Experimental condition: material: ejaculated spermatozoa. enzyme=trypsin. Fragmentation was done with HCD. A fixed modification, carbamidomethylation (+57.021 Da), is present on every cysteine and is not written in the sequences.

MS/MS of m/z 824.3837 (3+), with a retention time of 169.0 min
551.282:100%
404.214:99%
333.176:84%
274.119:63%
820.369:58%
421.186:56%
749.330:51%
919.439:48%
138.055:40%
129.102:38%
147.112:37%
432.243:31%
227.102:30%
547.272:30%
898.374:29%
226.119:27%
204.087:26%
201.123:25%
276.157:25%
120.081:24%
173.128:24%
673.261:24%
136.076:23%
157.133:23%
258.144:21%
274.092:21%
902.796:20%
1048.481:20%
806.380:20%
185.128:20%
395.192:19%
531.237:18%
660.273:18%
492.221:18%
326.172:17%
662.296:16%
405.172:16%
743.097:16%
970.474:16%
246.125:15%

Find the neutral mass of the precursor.
By the relation M = (m/z − 1.00728) × 3, M is 2470.129 Da.

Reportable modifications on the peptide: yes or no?
Yes, this peptide has deamidation on N19.

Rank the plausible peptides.
#1 ALEDDEPQPEVSLEVASDN[+0.9840]GVEK: secure

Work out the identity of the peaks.
129.102 is y1-H2O; 147.112 is y1; 157.133 is a2; 185.128 is b2; 258.144 is y2-H2O; 276.157 is y2; 326.172 is int(PEV); 432.243 is y4; 547.272 is y5; 551.282 is int(PQPEV); 662.296 is y6; 673.261 is b6; 749.330 is y7; 820.369 is y8; 898.374 is b8; 919.439 is y9; 1048.481 is y10

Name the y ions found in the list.
y1, y2, y4, y5, y6, y7, y8, y9 and y10.